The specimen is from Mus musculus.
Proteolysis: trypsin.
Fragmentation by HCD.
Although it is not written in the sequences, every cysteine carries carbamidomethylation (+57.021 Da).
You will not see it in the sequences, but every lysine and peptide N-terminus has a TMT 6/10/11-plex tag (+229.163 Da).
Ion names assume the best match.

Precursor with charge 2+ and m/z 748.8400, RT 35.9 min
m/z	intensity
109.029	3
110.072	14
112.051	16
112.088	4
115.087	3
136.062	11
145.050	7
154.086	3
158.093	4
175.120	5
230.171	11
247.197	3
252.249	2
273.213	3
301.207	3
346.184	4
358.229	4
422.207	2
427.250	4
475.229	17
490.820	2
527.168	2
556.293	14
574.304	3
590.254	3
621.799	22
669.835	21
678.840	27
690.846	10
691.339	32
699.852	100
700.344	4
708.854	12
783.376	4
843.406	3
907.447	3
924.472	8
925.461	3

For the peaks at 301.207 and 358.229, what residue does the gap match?
The residue mass of glycine (G) is 57.021, which matches the gap of 57.022.

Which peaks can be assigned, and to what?
175.120 [y1 +R], 346.184 [y4 +GGG], 475.229 [y5 +E], 590.254 [y6 +D], 843.406 [y8 +PR], 422.207 [y8^2], 301.207 [b1 +A], 358.229 [b2 +G], 158.093 [y1-17], 427.250 [b3-98], 556.293 [b4-98], 924.472 [b7-98], 273.213 [a1], 699.852 [parent-98^2], 112.088 [immonium R-17], 230.171 [cleaved tag]

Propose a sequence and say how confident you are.
AGS[+79.9663]EPRDEGGGR
Assignment confidence: very strong, 99%